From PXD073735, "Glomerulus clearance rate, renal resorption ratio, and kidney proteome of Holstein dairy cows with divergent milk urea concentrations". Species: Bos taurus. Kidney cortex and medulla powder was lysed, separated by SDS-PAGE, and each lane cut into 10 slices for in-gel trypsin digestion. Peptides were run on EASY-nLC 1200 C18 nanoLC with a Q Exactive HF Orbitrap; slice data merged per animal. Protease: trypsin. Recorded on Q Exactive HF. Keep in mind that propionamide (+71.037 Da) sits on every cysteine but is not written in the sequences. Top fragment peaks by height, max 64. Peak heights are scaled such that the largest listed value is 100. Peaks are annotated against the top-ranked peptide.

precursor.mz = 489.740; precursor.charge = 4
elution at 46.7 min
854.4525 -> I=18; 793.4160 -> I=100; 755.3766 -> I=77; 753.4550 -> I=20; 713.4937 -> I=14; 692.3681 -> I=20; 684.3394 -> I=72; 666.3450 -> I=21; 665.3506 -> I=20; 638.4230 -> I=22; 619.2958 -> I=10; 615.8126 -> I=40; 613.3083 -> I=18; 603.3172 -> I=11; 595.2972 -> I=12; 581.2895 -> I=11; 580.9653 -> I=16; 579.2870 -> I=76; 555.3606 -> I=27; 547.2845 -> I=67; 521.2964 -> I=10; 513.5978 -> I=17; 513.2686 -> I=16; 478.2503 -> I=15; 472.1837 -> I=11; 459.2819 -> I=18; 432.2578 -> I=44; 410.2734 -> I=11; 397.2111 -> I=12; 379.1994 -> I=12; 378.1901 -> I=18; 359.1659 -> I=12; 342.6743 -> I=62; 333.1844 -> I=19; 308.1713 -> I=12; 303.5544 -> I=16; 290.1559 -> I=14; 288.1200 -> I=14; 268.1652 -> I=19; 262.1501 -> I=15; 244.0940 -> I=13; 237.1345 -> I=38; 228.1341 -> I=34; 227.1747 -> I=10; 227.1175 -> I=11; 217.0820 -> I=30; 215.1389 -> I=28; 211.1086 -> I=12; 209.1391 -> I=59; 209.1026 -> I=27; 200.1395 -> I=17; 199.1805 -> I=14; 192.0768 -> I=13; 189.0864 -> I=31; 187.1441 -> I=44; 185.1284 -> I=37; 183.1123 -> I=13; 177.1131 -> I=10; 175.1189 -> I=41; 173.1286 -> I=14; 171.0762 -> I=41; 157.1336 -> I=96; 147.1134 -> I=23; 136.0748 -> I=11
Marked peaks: y1 +R (175.1189), y3 +SA (333.1844), y4 +V (432.2578), y5 +D (547.2845), y6 +H (684.3394), y6 2+ (342.6743), y7 +A (755.3766), y7 2+ (378.1901), y8 +V (854.4525), y9 2+ +T (478.2503), y12 2+ +AGF (615.8126), y13 2+ +V (665.3506), y15 3+ +AH (513.2686), b2 +TD (217.0820), b3 +A (288.1200), y6-H2O (666.3450), b5-H2O (472.1837), a2 (189.0864), int(VAG) (228.1341), int(AHV) (308.1713)
Top candidate: TDAMAHVAGFTVAHDVSAR, 99%
Mods: none
Intensity explained: 39%
Backbone bonds with an ion: 13 of 18
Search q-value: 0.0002
Observed mass: 1954.931 Da
Termini: one end was not made by the enzyme